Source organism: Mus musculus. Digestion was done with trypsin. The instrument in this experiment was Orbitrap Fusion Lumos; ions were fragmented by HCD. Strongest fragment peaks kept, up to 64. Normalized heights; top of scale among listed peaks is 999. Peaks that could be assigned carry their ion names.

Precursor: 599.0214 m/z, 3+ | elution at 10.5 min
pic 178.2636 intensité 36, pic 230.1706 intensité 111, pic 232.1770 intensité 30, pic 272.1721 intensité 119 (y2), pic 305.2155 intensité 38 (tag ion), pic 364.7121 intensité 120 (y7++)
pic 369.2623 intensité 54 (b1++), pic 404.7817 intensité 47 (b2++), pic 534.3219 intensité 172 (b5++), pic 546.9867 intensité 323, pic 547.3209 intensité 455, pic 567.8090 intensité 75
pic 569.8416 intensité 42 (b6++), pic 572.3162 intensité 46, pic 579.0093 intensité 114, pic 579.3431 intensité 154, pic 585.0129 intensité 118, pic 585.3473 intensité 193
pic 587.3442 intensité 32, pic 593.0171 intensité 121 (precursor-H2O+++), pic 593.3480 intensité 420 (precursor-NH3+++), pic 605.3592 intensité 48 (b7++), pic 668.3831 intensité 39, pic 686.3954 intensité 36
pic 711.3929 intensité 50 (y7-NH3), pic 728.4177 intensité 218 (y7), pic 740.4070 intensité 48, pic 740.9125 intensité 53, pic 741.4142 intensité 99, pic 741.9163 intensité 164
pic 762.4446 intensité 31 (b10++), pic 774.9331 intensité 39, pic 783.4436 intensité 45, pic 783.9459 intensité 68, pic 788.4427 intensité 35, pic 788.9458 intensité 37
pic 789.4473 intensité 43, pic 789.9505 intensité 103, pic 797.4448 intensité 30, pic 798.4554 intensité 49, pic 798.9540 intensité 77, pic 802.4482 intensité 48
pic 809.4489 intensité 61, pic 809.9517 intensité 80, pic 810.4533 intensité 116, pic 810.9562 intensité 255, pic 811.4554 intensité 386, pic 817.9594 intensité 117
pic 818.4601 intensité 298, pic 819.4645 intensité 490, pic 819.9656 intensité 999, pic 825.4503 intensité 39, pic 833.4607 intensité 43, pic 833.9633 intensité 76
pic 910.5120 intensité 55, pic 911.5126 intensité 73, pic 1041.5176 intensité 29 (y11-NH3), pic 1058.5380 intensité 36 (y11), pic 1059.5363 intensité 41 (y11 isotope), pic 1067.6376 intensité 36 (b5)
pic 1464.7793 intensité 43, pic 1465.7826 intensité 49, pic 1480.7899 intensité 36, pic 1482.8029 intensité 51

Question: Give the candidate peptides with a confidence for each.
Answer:
1. (tmtpro)-K(tmtpro)AGSDAAASRPR, high

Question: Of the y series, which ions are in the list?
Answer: y2, y7 and y11.